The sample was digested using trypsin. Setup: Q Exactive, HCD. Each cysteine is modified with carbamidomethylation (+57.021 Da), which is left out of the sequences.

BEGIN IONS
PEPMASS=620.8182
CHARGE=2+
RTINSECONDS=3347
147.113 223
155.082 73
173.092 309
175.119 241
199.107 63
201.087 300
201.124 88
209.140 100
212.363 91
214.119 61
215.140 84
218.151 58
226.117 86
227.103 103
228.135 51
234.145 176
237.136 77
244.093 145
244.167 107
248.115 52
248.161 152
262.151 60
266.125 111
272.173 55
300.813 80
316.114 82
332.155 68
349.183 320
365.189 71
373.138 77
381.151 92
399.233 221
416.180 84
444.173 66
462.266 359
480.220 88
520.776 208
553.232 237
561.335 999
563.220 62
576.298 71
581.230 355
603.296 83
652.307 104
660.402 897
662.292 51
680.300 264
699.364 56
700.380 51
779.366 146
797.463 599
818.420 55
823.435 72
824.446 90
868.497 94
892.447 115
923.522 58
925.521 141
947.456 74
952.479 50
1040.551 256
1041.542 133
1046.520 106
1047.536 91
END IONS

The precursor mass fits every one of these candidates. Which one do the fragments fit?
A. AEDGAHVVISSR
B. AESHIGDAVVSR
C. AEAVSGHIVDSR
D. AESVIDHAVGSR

Choose A, AEDGAHVVISSR.

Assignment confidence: very strong, 99%
Fragment ions: y1 +R 175.119, y2 +S 262.151, y3 +S 349.183, y4 +I 462.266, y5 +V 561.335, y6 +V 660.402, y7 +H 797.463, y7(2+) 399.233, y8 +A 868.497, y9 +G 925.521, y10 +D 1040.551, y10(2+) 520.776, b2 +AE 201.087, b3 +D 316.114, b4 +G 373.138, b5 +A 444.173, b6 +H 581.230, b7 +V 680.300, b8 +V 779.366, b9 +I 892.447, y3-17 332.155, y11-18(2+) 576.298, b6-18 563.220, b7-18 662.292, a2 173.092, a5 416.180, a6 553.232, a7 652.307, int IS 201.124, int HV-28 209.140, int HV 237.136, int DGA 244.093, int GAH 266.125, int DGAH 381.151